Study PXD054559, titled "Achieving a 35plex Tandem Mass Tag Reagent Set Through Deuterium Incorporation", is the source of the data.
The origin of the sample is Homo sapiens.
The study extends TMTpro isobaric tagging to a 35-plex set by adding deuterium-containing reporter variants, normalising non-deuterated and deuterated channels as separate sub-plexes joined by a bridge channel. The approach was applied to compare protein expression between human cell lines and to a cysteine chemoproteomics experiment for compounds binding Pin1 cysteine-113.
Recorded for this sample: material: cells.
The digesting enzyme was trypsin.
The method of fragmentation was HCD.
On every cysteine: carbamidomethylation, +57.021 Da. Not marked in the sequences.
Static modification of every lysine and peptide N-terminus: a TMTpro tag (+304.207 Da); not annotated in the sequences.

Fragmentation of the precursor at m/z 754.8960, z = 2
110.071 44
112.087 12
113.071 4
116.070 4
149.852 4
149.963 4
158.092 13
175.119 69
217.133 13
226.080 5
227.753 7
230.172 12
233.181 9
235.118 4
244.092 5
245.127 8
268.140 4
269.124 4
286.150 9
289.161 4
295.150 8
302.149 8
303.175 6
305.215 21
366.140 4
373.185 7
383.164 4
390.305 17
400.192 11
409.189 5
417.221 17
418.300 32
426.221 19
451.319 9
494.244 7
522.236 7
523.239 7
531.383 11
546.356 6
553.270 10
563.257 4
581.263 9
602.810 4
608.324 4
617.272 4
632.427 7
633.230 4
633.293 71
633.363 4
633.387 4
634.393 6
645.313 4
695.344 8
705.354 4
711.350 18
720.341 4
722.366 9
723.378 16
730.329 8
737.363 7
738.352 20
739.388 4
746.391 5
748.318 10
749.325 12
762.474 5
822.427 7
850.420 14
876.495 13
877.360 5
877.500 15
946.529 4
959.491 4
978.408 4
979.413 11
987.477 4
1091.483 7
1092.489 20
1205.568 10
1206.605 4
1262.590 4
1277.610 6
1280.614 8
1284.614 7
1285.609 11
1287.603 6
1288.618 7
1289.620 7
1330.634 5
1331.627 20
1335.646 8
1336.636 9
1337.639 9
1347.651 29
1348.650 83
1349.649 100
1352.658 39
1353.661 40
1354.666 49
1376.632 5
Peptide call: LLTEDSENQR - near certain
Elemental formula: C56[13C]7H106N16[15N]2O24; Theoretical neutral mass: 1507.7803 Da; Precursor mass error: -1.9 ppm; Explained intensity: 27%; Cleavages seen: 8 of 9; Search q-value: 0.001; Measured neutral mass: 1507.777 Da; Stretches of unproven order: S6-E7
Interpreted peaks: R-17 immonium 112.087; y_1-17 158.092; y_1 175.119; y_2-17 286.150; y_2 303.175; whole tag 305.215; a_1 390.305; y_3-17 400.192; y_3 417.221; b_1 418.300; b_2 531.383; b_3 632.427; y_5 633.293; precursor-17^2 746.391; y_6 748.318; b_5 876.495; y_7 877.360; y_8 978.408; y_9 1091.483; b_8 1206.605